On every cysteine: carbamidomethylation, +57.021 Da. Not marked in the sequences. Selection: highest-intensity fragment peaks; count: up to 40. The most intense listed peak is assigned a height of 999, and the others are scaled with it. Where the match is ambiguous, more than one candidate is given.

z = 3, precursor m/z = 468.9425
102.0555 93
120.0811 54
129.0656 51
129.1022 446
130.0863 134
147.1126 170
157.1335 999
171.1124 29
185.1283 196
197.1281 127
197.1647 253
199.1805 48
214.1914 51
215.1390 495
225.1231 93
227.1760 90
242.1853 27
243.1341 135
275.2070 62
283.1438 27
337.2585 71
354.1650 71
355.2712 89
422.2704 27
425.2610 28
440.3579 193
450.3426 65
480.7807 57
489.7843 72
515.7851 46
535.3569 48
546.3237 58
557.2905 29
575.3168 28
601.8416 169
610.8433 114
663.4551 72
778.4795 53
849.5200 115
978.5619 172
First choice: AIEIEADKLFKK - almost certain, 99%
Elemental formula: C65H109N15O19
Share of listed intensity explained: 77%
Protein match: Conserved hypothetical cytosolic protein (CCNA_01139, A0A0H3C6K4)
Residues: 312-323
Species: Caulobacter vibrioides
Neutral mass: 1403.806 Da
Order not fixed by the main ion series: A1-I2
Explained peaks: 102.0555: imm(E), 120.0811: imm(F), 129.1022: y1-H2O, 130.0863: y1-NH3, 147.1126: y1, 157.1335: a2, 185.1283: b2, 214.1914: internal KL-CO, 215.1390: internal IE-CO, 225.1231: internal IE-H2O, 242.1853: internal KL, 243.1341: internal IE, 275.2070: y2, 422.2704: y3, 425.2610: y7 2+, 480.7807: y8-H2O 2+, 489.7843: y8 2+, 535.3569: y4, 546.3237: y9 2+, 557.2905: b10-NH3 2+, 601.8416: y10-H2O 2+, 610.8433: y10 2+, 663.4551: y5, 778.4795: y6, 849.5200: y7, 978.5619: y8

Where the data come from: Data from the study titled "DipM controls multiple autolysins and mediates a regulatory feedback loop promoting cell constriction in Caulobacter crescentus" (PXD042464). The sample analysed here came from Caulobacter vibrioides. Recorded for this sample: strain: NA1000 derivative; material: cells; extract: anti-FLAG co-immunoprecipitation after formaldehyde crosslinking. Digested with trypsin. Instrument: Q Exactive Plus; fragmentation: HCD.